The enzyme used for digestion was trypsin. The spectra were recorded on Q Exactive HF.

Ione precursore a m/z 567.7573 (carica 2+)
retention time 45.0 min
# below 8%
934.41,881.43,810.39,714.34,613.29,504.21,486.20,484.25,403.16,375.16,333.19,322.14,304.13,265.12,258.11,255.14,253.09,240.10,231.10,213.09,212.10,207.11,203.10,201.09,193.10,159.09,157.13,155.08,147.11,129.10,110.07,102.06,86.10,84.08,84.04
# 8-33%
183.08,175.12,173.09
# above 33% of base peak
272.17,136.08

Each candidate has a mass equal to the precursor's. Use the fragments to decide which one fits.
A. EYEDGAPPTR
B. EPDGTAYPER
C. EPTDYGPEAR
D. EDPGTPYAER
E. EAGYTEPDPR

Selected: E, EAGYTEPDPR. Matches (b and y ions) = 1 for A, 1 for B, 1 for C, 1 for D and 7 for E.

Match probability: 0.99
Peak identities: 84.04 Imm-E-H2O; 102.06 a1; 136.08 Imm-Y; 173.09 a2; 175.12 y1; 183.08 b2-H2O; 201.09 b2; 203.10 internal TE-CO; 213.09 internal PD; 231.10 internal TE; 240.10 b3-H2O; 255.14 y2-NH3; 258.11 b3; 265.12 internal YT; 272.17 y2; 304.13 internal GYT-H2O; 322.14 internal GYT; 403.16 b4-H2O; 484.25 y4; 504.21 b5-H2O; 613.29 y5; 714.34 y6